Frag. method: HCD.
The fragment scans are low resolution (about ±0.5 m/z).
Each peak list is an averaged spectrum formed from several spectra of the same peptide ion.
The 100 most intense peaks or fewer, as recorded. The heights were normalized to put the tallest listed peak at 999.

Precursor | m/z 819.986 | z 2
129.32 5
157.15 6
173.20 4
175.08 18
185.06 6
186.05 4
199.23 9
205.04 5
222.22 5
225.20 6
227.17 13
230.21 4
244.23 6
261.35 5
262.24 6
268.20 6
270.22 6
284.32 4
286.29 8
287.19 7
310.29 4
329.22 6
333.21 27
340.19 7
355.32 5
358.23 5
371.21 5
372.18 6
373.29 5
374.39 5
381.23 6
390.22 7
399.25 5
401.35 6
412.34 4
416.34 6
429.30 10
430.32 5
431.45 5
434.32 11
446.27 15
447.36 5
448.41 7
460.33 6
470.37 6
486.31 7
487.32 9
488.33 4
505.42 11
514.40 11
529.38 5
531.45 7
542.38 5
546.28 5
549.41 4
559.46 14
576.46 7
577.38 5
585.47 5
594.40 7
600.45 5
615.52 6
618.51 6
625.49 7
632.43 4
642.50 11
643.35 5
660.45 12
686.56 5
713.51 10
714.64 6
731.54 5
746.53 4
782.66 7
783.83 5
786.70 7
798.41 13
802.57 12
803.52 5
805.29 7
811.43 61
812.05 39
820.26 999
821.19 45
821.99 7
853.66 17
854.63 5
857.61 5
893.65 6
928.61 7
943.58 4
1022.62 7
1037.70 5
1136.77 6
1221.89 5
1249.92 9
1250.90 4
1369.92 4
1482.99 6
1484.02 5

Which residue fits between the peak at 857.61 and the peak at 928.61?
Between the peaks lies a gap of 71.00, matching alanine (A), for which the residue mass is 71.04.

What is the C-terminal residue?
Arginine, written R.

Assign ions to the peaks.
- 175.08: y1 +R
- 390.22: y3 +SQ
- 786.70: y7
- 857.61: y8 +A
- 928.61: y9 +A
- 1369.92: y13
- 1482.99: y14 +L
- 270.22: b2 +RL
- 782.66: b7
- 853.66: b8 +A
- 1037.70: b10 +PS
- 1136.77: b11 +V
- 1249.92: b12 +L
- 157.15: y1-18
- 286.29: y2-17
- 486.31: y4-17
- 585.47: y5-17
- 129.32: a1
- 1221.89: a12
- 811.43: prec-18(2+)
- 783.83: b7 isotope
- 854.63: b8 isotope
- 1250.90: b12 isotope
- 1484.02: y14 isotope

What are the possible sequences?
RLVQTLAAPSVLSQR
Chance of being right: 99%

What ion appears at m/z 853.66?
m/z 853.66 is due to b8, that is, the first 8 residues (RLVQTLAA), charge 1+.

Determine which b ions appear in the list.
b2, b7, b8, b10, b11 and b12.

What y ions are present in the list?
y1, y3, y7, y8, y9, y13 and y14.